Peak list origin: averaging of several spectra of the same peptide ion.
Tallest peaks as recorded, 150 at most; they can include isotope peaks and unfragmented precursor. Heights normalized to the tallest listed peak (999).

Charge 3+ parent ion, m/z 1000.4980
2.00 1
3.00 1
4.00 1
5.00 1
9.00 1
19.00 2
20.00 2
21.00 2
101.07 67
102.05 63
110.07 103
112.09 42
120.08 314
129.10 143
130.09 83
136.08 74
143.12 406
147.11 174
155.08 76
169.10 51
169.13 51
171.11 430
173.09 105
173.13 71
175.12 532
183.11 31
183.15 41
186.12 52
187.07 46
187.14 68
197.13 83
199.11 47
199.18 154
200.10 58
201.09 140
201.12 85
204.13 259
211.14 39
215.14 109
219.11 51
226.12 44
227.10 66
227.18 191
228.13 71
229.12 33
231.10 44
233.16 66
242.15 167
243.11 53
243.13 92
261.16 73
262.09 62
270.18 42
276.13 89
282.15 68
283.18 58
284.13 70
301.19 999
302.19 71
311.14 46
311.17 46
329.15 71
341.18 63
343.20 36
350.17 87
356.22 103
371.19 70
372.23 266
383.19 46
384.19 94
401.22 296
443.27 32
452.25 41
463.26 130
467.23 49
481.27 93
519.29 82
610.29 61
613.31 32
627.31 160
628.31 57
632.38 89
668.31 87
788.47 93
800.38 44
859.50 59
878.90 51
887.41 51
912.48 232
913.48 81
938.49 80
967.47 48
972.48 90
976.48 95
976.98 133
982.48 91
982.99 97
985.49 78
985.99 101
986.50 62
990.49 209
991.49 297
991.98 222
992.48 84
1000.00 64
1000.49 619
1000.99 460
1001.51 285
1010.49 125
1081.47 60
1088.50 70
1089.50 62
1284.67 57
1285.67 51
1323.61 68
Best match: AVAEGANM(ox)PTTIEATELFQQAGVLFAPGK with a sodium ion in place of a proton (+21.982 Da); the site is not settled (strong, 90%)
Protein: NADP-specific glutamate dehydrogenase (gdhA, P00370) | Location: 342-370 | Species: Escherichia coli
Fragment ions: imm Q at 101.07, imm E at 102.05, imm F at 120.08, y1-H2O at 129.10, y1-NH3 at 130.09, a2 at 143.12, y1 at 147.11, b2 at 171.11, y2-H2O at 186.12, y2 at 204.13, int APG at 226.12, int AGV at 228.13, b3 at 242.15, int GAN at 243.11, int GVL at 270.18, y3-H2O at 283.18, y3 at 301.19, y3 isotope at 302.19, int AEGA at 329.15, a4 at 343.20, b4 at 371.19, y4 at 372.23, y5 at 519.29, y6 at 632.38, y8 at 788.47, y9 at 859.50, p³⁺ at 1000.49

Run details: The sample was sourced from Escherichia coli. Fragmented using HCD.